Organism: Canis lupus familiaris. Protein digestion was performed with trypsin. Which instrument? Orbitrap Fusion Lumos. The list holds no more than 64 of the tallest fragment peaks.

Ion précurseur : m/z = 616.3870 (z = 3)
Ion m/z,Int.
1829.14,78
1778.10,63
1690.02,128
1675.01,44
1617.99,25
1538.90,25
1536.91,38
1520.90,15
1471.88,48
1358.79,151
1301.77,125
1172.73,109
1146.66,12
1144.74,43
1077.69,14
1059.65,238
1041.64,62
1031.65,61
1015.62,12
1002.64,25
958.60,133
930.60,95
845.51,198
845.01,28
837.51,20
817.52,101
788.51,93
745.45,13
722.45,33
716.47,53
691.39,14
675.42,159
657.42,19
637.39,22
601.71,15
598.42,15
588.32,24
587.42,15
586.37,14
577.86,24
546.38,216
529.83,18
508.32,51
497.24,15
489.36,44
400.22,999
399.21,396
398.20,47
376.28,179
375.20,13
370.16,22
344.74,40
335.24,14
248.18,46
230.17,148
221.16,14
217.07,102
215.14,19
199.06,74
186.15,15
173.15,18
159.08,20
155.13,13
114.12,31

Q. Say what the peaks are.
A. 215.14 (internal LT) | 230.17 (whole tag) | 376.28 (y1) | 489.36 (y2) | 546.38 (y3) | 577.86 (b6-H2O++) | 587.42 (b1) | 657.42 (y4-H2O) | 675.42 (y4) | 716.47 (b2) | 788.51 (y5) | 817.52 (a3) | 845.51 (b3) | 930.60 (a4) | 958.60 (b4) | 1002.64 (y7) | 1031.65 (a5) | 1041.64 (b5-H2O) | 1059.65 (b5) | 1144.74 (a6) | 1172.73 (b6) | 1301.77 (b7) | 1358.79 (b8) | 1471.88 (b9)

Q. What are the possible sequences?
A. (+229.16)-K(+229.16)EELTLEGIK(+229.16), 0.99

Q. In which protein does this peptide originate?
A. RNA helicase (EIF4A2, A0A8C0P6Q6), residues 239 to 248.

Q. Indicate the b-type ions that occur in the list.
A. b1, b2, b3, b4, b5, b6, b7, b8 and b9.

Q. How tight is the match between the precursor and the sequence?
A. Against the calculated m/z of 616.3867, the error is +0.4 ppm.